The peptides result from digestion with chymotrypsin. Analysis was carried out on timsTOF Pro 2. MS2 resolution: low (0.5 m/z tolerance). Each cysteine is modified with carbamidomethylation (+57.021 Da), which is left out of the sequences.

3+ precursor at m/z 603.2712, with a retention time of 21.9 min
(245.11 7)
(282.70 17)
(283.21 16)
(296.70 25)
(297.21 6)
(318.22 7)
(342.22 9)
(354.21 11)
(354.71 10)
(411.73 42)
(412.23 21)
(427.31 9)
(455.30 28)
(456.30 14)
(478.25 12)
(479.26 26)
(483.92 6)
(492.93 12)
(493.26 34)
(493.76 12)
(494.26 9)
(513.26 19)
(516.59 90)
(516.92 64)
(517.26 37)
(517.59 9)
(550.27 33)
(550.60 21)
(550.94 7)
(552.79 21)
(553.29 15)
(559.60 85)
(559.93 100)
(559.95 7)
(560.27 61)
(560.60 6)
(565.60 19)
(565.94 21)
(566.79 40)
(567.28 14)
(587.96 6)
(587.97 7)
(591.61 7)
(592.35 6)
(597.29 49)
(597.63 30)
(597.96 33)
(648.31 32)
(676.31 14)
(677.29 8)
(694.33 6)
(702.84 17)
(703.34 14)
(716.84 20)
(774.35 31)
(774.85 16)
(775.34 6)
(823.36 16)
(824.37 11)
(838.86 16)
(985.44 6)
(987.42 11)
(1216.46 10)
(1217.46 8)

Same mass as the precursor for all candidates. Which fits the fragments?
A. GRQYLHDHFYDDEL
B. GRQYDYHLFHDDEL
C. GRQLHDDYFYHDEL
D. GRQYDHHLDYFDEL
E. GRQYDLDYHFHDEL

(C)

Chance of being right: 99%
Explained peaks: y4 = 513.26, y5 +Y = 676.31, y6 +F = 823.36, y9 +DDY = 1216.46, b3 +GRQ = 342.22, b4 +L = 455.30, b5 +H = 592.35, b5^2 = 296.70, b6^2 +D = 354.21, b7^2 +D = 411.73, b8 +Y = 985.44, b8^2 = 493.26, b9^2 +F = 566.79, b10^2 +Y = 648.31, b11^2 +H = 716.84, b12^2 +D = 774.35, b12^3 = 516.59, b13^2 +E = 838.86, b13^3 = 559.93, a4 = 427.31, precursor-H2O^3 = 597.29, y6 iso1 = 824.37, y9 iso1 = 1217.46